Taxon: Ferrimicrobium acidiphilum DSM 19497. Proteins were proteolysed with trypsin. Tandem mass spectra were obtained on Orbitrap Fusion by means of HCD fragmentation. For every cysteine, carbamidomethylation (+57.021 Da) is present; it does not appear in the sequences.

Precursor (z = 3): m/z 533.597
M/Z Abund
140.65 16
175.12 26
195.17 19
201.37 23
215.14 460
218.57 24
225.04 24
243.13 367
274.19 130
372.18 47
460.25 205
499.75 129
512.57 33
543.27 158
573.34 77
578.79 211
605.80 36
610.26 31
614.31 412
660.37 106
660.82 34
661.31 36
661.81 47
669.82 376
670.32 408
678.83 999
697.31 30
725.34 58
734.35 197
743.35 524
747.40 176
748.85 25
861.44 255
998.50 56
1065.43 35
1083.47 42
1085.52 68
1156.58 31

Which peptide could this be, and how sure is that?
* LEEAASHNSSIGEVR: 99%

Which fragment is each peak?
y_13^2+: 678.83
y_14^2+: 743.35
a_2: 215.14
y_12^2+: 614.31
y_13-18^2+ iso1: 670.32
y_13-18^2+: 669.82
b_2: 243.13
y_8: 861.44
y_11^2+: 578.79
y_4: 460.25
y_14-18^2+: 734.35
y_7: 747.40
y_10^2+: 543.27
y_2: 274.19
y_9^2+: 499.75
y_6: 660.37
y_5: 573.34
y_10: 1085.52
y_9: 998.50
b_3: 372.18
y_1: 175.12